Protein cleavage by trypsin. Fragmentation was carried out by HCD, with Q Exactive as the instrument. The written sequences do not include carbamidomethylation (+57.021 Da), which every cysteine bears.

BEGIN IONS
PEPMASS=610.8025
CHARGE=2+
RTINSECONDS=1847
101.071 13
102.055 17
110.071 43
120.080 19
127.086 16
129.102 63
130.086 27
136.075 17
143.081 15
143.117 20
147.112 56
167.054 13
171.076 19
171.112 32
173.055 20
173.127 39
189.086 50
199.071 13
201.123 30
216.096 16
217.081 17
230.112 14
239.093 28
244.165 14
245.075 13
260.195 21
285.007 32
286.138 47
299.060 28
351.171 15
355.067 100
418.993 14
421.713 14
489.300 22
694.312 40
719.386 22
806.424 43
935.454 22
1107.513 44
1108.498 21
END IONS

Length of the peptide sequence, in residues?
11 amino acid residues.

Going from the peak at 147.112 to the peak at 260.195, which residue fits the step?
With a residue mass of 113.084, leucine or isoleucine (L/I) matches the gap of 113.083.

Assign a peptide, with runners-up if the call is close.
IGDESTETQLK - 99%

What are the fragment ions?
{"y1": 147.112, "y2": 260.195, "y4": 489.300, "y6": 719.386, "y7": 806.424, "y8": 935.454, "y10": 1107.513, "b2": 171.112, "b3": 286.138, "y1-H2O": 129.102, "y1-NH3": 130.086, "a2": 143.117, "immonium Q": 101.071, "immonium E": 102.055}